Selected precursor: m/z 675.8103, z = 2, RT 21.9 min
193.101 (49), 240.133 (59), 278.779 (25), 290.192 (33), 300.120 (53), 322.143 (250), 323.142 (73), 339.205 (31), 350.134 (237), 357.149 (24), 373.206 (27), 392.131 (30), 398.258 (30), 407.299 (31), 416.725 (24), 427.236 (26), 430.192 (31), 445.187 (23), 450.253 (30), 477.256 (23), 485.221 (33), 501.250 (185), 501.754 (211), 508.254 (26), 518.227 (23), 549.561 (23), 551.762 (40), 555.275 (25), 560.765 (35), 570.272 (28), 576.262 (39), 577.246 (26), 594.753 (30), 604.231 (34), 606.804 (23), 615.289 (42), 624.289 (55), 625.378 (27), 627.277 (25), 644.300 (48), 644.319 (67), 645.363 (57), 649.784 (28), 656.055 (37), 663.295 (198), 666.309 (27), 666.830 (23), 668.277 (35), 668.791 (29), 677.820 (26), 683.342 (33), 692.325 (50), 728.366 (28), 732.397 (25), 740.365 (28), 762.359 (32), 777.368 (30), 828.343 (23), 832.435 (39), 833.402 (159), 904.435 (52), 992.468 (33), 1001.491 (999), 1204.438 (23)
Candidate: (+57.02)-YEPAAVSEQGDK
Confidence in the match: 70%
Runners-up: something else (prob. 30%)
Neutral mass: 1349.606 Da
Marked peaks: [(240.133, "int. PAA"), (322.143, "a(2)"), (323.142, "y(6)-H2O^2"), (339.205, "int. PAAV"), (350.134, "b(2)"), (430.192, "y(4)-NH3"), (501.250, "y(10)^2"), (501.754, "y(10)^2 13C"), (518.227, "b(4)"), (555.275, "int. PAAVSE"), (576.262, "y(5)"), (663.295, "y(6)"), (762.359, "y(7)"), (833.402, "y(8)"), (904.435, "y(9)"), (1001.491, "y(10)")]

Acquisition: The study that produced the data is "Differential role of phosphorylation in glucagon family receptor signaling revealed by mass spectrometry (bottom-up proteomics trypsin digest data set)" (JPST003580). Sample source (organism): Homo sapiens. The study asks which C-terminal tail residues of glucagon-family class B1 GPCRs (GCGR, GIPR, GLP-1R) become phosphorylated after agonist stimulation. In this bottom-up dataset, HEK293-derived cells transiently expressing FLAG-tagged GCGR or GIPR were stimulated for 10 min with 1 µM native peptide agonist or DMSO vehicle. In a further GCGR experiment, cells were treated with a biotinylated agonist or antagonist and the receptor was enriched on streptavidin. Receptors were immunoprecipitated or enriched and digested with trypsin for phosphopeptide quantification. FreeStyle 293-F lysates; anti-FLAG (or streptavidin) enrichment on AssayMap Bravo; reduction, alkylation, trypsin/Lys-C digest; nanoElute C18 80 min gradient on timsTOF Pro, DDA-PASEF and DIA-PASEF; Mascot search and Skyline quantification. Sample details: strain: FreeStyle 293-F; material: cells; treatment: vehicle (DMSO); time: 10 min. Protease used: trypsin.